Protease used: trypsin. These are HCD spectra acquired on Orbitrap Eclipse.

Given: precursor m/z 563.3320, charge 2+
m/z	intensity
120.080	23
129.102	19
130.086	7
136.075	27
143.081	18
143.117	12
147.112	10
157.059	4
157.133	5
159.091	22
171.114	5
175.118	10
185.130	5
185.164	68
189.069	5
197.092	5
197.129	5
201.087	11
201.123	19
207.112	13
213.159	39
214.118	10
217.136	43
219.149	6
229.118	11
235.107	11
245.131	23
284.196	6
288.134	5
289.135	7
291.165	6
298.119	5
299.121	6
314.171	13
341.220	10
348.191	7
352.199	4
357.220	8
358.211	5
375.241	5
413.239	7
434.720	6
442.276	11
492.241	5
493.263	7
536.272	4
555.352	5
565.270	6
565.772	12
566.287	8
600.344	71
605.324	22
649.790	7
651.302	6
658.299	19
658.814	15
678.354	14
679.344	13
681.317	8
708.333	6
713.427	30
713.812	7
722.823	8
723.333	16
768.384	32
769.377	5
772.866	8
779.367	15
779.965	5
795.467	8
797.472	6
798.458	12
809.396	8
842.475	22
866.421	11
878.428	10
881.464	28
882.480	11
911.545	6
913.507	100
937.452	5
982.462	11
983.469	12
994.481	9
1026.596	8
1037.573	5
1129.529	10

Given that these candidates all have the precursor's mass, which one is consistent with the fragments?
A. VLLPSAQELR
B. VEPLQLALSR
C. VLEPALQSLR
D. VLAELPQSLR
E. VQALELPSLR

The answer is VLAELPQSLR, option D.

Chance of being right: 0.99
Explained peaks: 175.118 = y1, 375.241 = y3, 600.344 = y5, 713.427 = y6, 357.220 = y6++, 842.475 = y7, 913.507 = y8, 1026.596 = y9, 213.159 = b2, 284.196 = b3, 413.239 = b4, 358.211 = y3-NH3, 185.164 = a2, 314.171 = int LAE